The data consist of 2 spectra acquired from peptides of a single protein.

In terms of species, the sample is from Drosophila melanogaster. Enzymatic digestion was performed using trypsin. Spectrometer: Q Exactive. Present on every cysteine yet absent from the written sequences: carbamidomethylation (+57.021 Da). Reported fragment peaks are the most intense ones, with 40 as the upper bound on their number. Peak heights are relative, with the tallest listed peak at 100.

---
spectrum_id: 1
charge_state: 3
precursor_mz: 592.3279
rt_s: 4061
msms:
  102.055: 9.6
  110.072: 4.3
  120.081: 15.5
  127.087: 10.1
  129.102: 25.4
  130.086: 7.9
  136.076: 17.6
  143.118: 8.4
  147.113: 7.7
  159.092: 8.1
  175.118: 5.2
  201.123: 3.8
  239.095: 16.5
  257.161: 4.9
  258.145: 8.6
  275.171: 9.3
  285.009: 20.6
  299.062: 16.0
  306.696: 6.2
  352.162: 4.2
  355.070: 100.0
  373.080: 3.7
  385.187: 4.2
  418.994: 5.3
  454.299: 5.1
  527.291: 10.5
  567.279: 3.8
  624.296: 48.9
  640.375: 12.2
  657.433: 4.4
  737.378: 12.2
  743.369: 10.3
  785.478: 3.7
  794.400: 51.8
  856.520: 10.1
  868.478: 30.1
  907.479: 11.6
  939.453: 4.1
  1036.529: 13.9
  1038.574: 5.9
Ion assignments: 147.11 y1, 275.17 y2, 567.28 y4, 624.30 y5, 737.38 y6, 794.40 y7, 907.48 y8, 1036.53 y9, 527.29 b5, 640.38 b6, 868.48 b8, 1038.57 b10, 129.10 y1-H2O, 130.09 y1-NH3, 257.16 y2-H2O, 258.15 y2-NH3, 102.06 imm(E), 136.08 imm(Y)
Top hit: AKVNNLVELGLGYEQK
Estimated confidence: secure, 99%

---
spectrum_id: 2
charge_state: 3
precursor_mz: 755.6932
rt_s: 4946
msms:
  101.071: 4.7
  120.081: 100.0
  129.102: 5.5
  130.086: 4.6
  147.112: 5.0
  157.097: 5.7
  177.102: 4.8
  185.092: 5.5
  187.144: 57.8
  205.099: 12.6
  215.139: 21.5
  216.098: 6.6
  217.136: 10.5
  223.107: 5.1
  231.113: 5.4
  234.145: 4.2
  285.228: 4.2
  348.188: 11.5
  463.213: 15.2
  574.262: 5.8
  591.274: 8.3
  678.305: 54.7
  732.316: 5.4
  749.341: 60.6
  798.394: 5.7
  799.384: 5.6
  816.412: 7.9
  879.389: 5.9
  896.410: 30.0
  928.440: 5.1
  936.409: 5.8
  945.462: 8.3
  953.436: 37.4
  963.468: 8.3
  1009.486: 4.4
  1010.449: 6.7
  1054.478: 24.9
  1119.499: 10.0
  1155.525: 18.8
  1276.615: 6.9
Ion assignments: 147.11 y1, 234.15 y2, 348.19 y3, 463.21 y4, 591.27 y5, 678.31 y6, 749.34 y7, 896.41 y8, 953.44 y9, 1054.48 y10, 1155.53 y11, 215.14 b2, 816.41 b8, 963.47 b9, 129.10 y1-H2O, 130.09 y1-NH3, 223.11 y4-H2O 2+, 732.32 y7-NH3, 879.39 y8-NH3, 936.41 y9-NH3, 798.39 b8-H2O, 799.38 b8-NH3, 945.46 b9-H2O, 187.14 a2, 177.10 int. GF-CO, 205.10 int. GF, 216.10 int. TN, 101.07 imm(Q), 120.08 imm(F)
Top hit: TLTNSGIEFFTTGFASQDNSK
Estimated confidence: secure, 99%

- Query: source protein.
  GH26960p (Porin2, Q9VKP2).

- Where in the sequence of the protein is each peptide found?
  TLTNSGIEFFTTGFASQDNSK (34-54), AKVNNLVELGLGYEQK (245-260).

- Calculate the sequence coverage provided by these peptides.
  37 out of 293 residues (13%).